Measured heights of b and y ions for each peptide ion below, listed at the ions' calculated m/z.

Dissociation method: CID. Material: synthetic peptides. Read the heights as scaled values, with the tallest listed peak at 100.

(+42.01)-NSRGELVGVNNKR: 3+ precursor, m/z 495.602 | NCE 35
175.119 11 y1
209.132 2 y3²⁺
229.111 2 b4²⁺
244.093 2 b2
266.154 9 y4²⁺
293.633 4 b5²⁺
303.214 9 y2
315.688 11 y5²⁺
344.198 36 y6²⁺
350.175 4 b6²⁺
393.733 25 y7²⁺
400.194 13 b3
417.257 22 y3
428.220 8 b8²⁺
450.275 27 y8²⁺
457.215 19 b4
477.754 19 b9²⁺
514.796 11 y9²⁺
531.300 59 y4
534.775 2 b10²⁺
543.307 11 y10²⁺
586.258 51 b5
591.797 4 b11²⁺
621.357 5 y11²⁺
630.368 16 y5
655.844 5 b12²⁺
664.873 10 y12²⁺
687.390 100 y6
699.342 100 b6
786.458 10 y7
798.410 25 b7
855.432 32 b8
954.500 5 b9
1068.543 1 b10

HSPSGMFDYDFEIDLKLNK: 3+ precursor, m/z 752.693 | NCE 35
225.098 4 b2
233.606 1 b5²⁺
251.671 1 y4²⁺
261.156 5 y2
299.126 2 b6²⁺
308.213 2 y5²⁺
322.151 1 b3
365.727 3 y6²⁺
372.660 3 b7²⁺
374.240 9 y3
409.183 2 b4
422.269 5 y7²⁺
430.174 2 b8²⁺
466.204 2 b5
486.790 7 y8²⁺
502.335 15 y4
511.705 3 b9²⁺
560.324 15 y9²⁺
569.219 3 b10²⁺
597.245 8 b6
615.419 14 y5
617.838 9 y10²⁺
642.753 6 b11²⁺
699.369 22 y11²⁺
707.274 16 b12²⁺
730.446 46 y6
744.313 44 b7
756.883 1 y12²⁺
763.816 3 b13²⁺
821.330 5 b14²⁺
830.417 13 y13²⁺
843.530 21 y7
859.340 13 b8
877.872 6 b15²⁺
924.448 9 y15²⁺
941.919 7 b16²⁺
967.964 4 y16²⁺
972.572 17 y8
998.461 19 b17²⁺
1016.490 100 y17²⁺
1022.404 7 b9
1055.483 8 b18²⁺
1060.006 22 y18²⁺
1119.641 15 y9
1137.431 8 b10
1234.668 4 y10
1284.499 1 b11
1397.731 2 y11
1413.542 2 b12

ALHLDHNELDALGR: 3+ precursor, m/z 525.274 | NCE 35
173.116 4 y3²⁺
175.119 3 y1
185.128 10 b2
232.140 7 y2
322.187 17 b3
344.182 7 b6²⁺
345.224 13 y3
387.211 3 y7²⁺
401.204 29 b7²⁺
416.262 39 y4
435.271 7 b4
444.233 9 y8²⁺
465.725 100 b8²⁺
512.762 40 y9²⁺
531.289 49 y5
550.298 6 b5
570.276 16 y10²⁺
579.781 36 b10²⁺
615.299 16 b11²⁺
626.818 33 y11²⁺
644.373 47 y6
671.841 7 b12²⁺
687.357 21 b6
695.347 63 y12²⁺
700.352 4 b13²⁺
773.415 13 y7
801.400 3 b7
887.458 4 y8
930.443 4 b8

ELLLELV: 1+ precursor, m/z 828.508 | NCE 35
243.134 3 b2
356.218 11 b3
469.302 11 b4
473.297 3 y4
586.381 3 y5
598.345 46 b5
711.429 100 b6